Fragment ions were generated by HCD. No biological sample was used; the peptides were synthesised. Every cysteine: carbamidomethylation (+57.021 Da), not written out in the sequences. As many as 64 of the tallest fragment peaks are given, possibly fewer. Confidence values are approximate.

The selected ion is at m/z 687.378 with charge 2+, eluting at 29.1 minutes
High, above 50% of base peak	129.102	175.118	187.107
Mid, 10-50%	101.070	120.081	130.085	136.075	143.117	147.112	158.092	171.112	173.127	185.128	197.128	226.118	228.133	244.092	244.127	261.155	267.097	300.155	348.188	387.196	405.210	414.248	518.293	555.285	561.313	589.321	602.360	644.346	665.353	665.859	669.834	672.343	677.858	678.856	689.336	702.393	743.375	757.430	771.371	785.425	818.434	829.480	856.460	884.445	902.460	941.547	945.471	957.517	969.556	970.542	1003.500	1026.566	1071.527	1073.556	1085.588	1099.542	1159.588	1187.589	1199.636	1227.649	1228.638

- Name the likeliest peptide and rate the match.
  SNRNSLLALGSNK 99%

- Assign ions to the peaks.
  y1-H2O (129.102), b8 (856.460), y1 (147.112), parent-NH3^2+ (678.856), b7 (785.425), y6 (589.321), b6 (672.343), y2 (261.155), y4 (405.210), a9 (941.547), y1-NH3 (130.085), b10 (1026.566), y2-NH3 (244.127), a7 (757.430), y3 (348.188), b12 (1227.649), y5 (518.293), b9 (969.556), a6 (644.346), y4-H2O (387.196)

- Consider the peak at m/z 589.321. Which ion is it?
  The ion y6 gives the peak at m/z 589.321; it corresponds to the last 6 residues (ALGSNK), charge 1+.